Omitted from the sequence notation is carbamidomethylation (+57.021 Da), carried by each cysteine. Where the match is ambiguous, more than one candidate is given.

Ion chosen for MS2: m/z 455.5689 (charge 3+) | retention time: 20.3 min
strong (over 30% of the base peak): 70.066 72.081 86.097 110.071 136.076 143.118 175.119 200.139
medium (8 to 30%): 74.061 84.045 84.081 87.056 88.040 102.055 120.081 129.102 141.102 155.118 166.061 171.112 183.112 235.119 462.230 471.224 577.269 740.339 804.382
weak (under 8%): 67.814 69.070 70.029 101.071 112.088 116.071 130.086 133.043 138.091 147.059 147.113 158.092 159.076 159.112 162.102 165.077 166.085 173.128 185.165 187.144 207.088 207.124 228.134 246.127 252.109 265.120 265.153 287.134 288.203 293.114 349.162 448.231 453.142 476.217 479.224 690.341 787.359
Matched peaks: 70.066 is immonium P, 72.081 is immonium V, 74.061 is immonium T, 84.045 is immonium E-18, 86.097 is immonium L/I, 87.056 is a1, 88.040 is immonium D, 102.055 is immonium E, 110.071 is immonium H, 112.088 is immonium R-17, 158.092 is y1-17, 159.076 is internal-GT, 175.119 is y1, 200.139 is a2, 207.124 is internal-PH-28, 228.134 is b2, 235.119 is internal-PH, 252.109 is internal-HN, 287.134 is y2-17, 349.162 is internal-PHN, 448.231 is internal-VPHN, 462.230 is y4, 471.224 is y8(2+), 577.269 is internal-PHNID, 690.341 is y6, 787.359 is y7-17, 804.382 is y7
First choice: NLVPHNIDGTER
Assignment confidence: very high
Elemental formula: C57H93N19O20
Calculated mass: 1363.6844 Da
Error: +0.3 ppm
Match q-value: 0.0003
Measured neutral mass: 1363.685 Da

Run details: Enzyme used for proteolysis: trypsin. Fragmentation technique: HCD.